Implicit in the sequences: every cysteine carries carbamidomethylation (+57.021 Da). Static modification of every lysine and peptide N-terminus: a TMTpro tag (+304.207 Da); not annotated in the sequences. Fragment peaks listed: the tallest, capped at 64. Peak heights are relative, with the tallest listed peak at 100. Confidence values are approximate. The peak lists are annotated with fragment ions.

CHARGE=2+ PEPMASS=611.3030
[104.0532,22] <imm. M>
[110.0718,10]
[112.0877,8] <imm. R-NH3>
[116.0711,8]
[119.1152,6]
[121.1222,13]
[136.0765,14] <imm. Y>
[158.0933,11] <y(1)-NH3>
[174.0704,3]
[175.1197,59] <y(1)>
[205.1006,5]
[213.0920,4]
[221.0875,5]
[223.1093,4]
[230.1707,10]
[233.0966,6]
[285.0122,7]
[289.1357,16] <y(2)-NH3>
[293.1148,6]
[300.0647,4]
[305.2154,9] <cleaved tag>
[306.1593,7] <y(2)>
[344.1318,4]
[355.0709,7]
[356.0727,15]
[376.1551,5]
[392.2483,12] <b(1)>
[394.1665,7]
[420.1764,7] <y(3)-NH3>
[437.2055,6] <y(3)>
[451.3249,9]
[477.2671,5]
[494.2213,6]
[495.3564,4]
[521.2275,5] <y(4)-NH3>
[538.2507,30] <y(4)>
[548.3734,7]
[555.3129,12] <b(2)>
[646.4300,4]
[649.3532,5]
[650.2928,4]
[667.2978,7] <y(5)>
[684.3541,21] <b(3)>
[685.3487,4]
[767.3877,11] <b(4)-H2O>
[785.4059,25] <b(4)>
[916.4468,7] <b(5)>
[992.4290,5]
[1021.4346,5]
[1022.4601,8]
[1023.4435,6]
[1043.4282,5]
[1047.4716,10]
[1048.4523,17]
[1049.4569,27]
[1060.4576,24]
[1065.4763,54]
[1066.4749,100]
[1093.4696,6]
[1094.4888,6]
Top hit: SYETMMR [99%]
Modifications: only the fixed ones; Formula: C45[13C]7H85N11[15N]2O16S2; Theoretical neutral mass: 1220.5854 Da; Mass error: +4.9 ppm; Intensity explained: 39%; Bonds covered: 6 of 6; Protein match: Receptor expression-enhancing protein 2 (Reep2, Q8VCD6); Protein positions: 114-120; Taxon: Mus musculus; Neutral mass: 1220.591 Da

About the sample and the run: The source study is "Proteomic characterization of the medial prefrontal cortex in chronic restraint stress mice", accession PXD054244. Source organism: Mus musculus. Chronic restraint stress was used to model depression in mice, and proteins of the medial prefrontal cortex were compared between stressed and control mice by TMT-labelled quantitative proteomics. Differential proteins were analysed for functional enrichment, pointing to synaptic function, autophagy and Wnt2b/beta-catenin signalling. Digestion enzyme: trypsin. MS instrument: Orbitrap Fusion Lumos.